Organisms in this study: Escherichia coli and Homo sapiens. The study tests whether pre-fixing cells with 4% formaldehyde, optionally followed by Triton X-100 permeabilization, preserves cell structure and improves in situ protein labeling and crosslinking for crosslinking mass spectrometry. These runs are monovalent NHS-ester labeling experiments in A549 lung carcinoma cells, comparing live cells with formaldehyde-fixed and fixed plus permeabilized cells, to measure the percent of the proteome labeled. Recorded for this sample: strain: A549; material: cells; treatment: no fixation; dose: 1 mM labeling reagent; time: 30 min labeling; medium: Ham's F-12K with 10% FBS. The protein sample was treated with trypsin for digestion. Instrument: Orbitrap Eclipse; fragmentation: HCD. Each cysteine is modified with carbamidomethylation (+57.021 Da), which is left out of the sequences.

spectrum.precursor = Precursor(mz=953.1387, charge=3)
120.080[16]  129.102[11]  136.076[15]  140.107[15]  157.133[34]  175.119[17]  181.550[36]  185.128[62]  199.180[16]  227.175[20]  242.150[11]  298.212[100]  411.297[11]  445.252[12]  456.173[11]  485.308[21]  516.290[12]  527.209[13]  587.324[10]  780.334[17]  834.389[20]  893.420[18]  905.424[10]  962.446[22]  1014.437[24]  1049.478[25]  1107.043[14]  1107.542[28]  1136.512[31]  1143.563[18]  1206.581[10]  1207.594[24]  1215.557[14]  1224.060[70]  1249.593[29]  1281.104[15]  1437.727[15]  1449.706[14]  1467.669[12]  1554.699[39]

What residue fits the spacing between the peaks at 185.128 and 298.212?
The spacing comes out at 113.084. That corresponds to leucine or isoleucine (L/I), residue mass 113.084.

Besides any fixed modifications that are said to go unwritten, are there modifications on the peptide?
No reportable modification.

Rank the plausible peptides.
AILLPMDLDAHISSMLSSGASCAAAAQR
Conf.: high, 99%

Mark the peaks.
a2+ (157.133), y1+ (175.119), b2+ (185.128), int(IL-CO) (199.180), int(IL) (227.175), b3+ (298.212), b4+ (411.297), y4+ (445.252), y5+ (516.290), y6+ (587.324), y8+ (834.389), y9+ (905.424), y10+ (962.446), y11+ (1049.478), y12+ (1136.512), y24++ (1224.060), y13+ (1249.593), y15+ (1467.669), y16+ (1554.699)

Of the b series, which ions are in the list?
b2, b3 and b4.

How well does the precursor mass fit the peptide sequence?
+0.4 ppm, based on a calculated m/z of 953.1383.